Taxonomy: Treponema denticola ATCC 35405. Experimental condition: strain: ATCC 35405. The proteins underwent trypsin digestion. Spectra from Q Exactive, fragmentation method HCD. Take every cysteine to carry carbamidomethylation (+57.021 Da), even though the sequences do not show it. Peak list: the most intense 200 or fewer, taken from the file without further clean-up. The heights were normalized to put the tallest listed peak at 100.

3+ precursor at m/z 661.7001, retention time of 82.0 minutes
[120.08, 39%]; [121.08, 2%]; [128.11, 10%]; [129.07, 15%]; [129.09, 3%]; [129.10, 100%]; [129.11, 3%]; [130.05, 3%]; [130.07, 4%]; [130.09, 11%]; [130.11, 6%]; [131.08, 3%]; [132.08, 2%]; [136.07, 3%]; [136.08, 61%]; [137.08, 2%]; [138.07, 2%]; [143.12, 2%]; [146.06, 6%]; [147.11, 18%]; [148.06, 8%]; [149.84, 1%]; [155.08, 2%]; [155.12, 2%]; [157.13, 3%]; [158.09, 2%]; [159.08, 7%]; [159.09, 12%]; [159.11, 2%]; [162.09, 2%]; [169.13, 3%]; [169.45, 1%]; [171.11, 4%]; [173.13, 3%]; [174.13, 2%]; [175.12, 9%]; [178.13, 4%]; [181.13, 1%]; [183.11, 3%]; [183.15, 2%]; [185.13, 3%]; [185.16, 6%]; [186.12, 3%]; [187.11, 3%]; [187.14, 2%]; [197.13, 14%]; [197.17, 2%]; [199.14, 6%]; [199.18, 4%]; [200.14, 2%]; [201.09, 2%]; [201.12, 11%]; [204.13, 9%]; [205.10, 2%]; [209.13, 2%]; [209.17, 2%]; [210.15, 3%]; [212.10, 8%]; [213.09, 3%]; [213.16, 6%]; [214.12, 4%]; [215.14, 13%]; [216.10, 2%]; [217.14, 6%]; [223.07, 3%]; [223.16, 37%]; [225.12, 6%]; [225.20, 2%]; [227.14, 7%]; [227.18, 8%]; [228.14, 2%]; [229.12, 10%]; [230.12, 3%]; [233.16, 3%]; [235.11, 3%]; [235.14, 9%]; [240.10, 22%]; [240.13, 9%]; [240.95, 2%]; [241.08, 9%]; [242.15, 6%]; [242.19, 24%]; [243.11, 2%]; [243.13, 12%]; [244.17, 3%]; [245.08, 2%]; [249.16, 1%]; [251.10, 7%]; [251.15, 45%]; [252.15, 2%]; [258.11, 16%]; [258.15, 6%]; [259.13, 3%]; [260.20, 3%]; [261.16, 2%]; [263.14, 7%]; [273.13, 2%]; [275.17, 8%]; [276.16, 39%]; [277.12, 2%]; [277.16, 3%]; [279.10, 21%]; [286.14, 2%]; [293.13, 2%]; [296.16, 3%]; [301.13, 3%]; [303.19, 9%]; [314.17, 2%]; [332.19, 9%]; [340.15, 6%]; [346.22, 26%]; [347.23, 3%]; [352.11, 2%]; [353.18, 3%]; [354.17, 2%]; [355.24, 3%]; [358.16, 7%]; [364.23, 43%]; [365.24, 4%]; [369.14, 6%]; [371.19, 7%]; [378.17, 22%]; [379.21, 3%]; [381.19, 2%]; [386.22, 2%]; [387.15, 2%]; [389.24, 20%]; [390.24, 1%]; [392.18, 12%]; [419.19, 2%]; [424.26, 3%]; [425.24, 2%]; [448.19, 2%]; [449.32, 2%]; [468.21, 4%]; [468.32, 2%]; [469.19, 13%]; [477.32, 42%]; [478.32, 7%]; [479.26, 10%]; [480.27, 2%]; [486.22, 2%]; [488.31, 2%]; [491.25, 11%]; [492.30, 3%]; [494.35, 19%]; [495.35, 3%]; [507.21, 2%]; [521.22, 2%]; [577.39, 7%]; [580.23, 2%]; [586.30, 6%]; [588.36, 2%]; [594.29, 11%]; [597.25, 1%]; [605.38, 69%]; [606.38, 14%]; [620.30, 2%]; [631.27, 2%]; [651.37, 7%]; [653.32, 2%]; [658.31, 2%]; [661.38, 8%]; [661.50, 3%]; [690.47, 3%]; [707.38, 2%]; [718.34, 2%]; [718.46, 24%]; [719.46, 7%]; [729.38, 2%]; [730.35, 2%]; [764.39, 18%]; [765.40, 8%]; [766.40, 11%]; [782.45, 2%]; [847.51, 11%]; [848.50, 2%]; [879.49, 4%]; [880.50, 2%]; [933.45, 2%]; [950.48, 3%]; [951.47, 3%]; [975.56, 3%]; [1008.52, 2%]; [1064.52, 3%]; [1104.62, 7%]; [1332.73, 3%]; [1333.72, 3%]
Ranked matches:
  HILLQIEQEIDYVLKE, near certain
Mods: none | Calculated mass: 1982.0724 Da | Source protein: mRNA interferase (TDE_2564, Q73K01) | Protein positions: 97-112 | Protein's organism: Treponema denticola | Measured neutral mass: 1982.078 Da | Residues the ladder does not order: H1-I2
Ions assigned: [(130.05, "y1-H2O"), (136.08, "immonium Y"), (137.08, "immonium Y 13C"), (148.06, "y1"), (223.16, "a2"), (251.15, "b2"), (252.15, "b2 13C"), (258.15, "y2-H2O"), (259.13, "y2-NH3"), (276.16, "y2"), (277.16, "y2 13C"), (303.19, "b5++"), (340.15, "internal EID-H2O"), (346.22, "b3-H2O"), (347.23, "b3-H2O 13C"), (353.18, "internal QIE-H2O"), (355.24, "internal LLQ"), (358.16, "internal EID"), (364.23, "b3"), (365.24, "b3 13C"), (369.14, "internal EQE-H2O"), (371.19, "internal QIE"), (378.17, "internal DYV"), (387.15, "internal EQE"), (389.24, "y3"), (390.24, "y3 13C"), (392.18, "internal IDY"), (424.26, "b7++"), (449.32, "a4"), (468.32, "internal ILLQ"), (477.32, "b4"), (478.32, "b4 13C"), (486.22, "internal QEID"), (488.31, "y4"), (491.25, "internal IDYV"), (521.22, "internal EIDY"), (577.39, "a5"), (588.36, "b5-NH3"), (605.38, "b5"), (606.38, "b5 13C"), (651.37, "y5"), (718.46, "b6"), (719.46, "b6 13C"), (766.40, "y6"), (847.51, "b7"), (848.50, "b7 13C"), (879.49, "y7"), (880.50, "y7 13C"), (975.56, "b8"), (1008.52, "y8"), (1104.62, "b9"), (1332.73, "b11")]